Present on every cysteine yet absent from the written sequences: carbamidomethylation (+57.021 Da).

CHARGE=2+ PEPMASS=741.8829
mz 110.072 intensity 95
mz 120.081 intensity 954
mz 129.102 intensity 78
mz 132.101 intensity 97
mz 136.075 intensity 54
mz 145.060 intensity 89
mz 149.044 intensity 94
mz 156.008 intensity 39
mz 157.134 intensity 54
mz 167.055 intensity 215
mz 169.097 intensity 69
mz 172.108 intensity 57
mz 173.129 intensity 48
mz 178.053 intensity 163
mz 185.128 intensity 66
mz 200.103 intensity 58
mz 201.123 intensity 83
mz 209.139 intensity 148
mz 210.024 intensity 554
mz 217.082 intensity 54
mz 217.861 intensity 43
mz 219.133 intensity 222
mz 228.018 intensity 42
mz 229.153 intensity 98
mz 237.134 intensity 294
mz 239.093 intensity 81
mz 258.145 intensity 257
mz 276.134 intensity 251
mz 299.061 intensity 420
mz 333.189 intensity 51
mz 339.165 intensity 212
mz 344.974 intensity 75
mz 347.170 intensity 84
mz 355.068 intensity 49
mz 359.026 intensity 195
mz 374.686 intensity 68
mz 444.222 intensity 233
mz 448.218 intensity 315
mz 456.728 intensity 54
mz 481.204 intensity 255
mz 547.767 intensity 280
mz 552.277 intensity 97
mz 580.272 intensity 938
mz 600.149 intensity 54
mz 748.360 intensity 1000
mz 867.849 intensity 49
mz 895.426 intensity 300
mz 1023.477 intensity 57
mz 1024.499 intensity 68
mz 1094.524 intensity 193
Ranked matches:
* HVEDVPAFQALGSL | very high, 99%
Formula: C67H103N17O21; Theoretical neutral mass: 1481.7514 Da; Precursor mass error: -0.1 ppm; Bond coverage: 9 of 13; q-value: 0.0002; Protein: Zinc-alpha-2-glycoprotein (AZGP1, P25311); Organism: Homo sapiens; Precursor neutral mass: 1481.751 Da; Cleavage: one end was not made by the enzyme
Peaks accounted for: y1+ at 132.101, y2+ at 219.133, b2+ at 237.134, b4+ at 481.204, b5+ at 580.272, b7+ at 748.360, b7++ at 374.686, b8+ at 895.426, b8++ at 448.218, b9+ at 1023.477, b10+ at 1094.524, b10++ at 547.767, y2-H2O+ at 201.123, y3-H2O+ at 258.145, a2+ at 209.139, a5+ at 552.277, internal GS at 145.060, internal AL-CO at 157.134, internal PA at 169.097, internal QA-CO at 172.108, internal AL at 185.128, internal QA at 200.103, internal FQ at 276.134, internal AFQ at 347.170, internal PAFQ at 444.222, imm(H) at 110.072, imm(F) at 120.081

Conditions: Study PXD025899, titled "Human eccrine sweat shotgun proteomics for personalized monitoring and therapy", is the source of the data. The sample derives from Homo sapiens. Conditions of this sample: run type: pooled QC. Digestion enzyme: trypsin. Fragmentation by HCD; spectra measured on Q Exactive Plus.